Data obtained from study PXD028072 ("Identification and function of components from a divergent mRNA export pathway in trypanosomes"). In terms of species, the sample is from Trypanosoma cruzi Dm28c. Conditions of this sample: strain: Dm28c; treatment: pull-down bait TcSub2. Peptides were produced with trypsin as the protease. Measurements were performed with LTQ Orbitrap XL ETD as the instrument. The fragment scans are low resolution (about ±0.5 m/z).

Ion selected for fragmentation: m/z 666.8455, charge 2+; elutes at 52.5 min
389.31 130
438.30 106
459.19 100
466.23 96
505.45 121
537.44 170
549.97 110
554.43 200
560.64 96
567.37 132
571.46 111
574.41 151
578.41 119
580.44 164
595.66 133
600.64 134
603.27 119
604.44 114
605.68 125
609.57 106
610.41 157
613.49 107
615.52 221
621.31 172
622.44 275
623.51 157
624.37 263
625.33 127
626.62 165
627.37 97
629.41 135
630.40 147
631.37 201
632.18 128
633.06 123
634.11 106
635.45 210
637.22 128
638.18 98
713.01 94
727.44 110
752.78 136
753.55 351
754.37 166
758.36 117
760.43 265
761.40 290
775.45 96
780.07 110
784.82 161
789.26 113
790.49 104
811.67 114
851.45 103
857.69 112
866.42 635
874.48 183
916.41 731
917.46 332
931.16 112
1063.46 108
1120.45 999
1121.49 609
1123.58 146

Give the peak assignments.
a4 (389.31), y4 (438.30), y5 (537.44), b5 (580.44), y6 (624.37), y6 isotope (625.33), y7 (753.55), y7 isotope (754.37), y8 (916.41), y8 isotope (917.46), y9 (1063.46), y10 (1120.45), y10 isotope (1121.49)

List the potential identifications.
LVGFYESVYGAK
Confidence: 99%
Runners-up: none

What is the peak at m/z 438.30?
The peak at m/z 438.30 is y4: the last 4 residues (YGAK), charge 1+.

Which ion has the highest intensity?
The ion observed at m/z 1120.45 is y10. It represents the last 10 residues (GFYESVYGAK), charge 1+.

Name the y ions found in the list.
y4, y5, y6, y7, y8, y9 and y10.